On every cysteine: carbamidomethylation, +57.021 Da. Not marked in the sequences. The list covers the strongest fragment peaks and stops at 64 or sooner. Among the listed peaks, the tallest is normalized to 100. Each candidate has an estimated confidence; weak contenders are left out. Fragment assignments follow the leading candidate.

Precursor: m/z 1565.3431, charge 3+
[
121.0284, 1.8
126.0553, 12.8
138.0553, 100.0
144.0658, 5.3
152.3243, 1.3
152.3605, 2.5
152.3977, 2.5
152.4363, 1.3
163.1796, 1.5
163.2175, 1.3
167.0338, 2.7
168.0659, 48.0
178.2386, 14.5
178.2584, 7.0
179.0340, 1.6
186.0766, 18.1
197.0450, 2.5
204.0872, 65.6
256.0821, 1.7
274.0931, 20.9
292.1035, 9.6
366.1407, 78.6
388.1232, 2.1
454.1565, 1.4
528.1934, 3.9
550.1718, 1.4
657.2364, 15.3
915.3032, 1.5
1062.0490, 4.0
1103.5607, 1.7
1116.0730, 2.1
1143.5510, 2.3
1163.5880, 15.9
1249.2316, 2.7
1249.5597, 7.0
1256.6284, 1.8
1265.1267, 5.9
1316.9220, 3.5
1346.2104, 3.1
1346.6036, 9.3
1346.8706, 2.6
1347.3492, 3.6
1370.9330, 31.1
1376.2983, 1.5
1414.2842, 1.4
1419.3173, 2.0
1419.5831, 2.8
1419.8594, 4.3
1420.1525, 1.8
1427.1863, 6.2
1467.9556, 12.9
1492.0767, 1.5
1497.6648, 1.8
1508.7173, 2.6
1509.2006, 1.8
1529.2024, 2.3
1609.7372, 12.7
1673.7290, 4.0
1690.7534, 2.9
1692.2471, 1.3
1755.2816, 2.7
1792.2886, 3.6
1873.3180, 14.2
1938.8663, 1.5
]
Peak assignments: no assignments
Putative peptide: unknown

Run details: In terms of species, the sample is from Homo sapiens. Experimental condition: material: blood plasma, purified IgG; clinical group: prostate carcinoma; extract: HILIC N-glycopeptide enrichment. The protease here was trypsin. Recorded with HCD fragmentation (instrument: Orbitrap Fusion Lumos).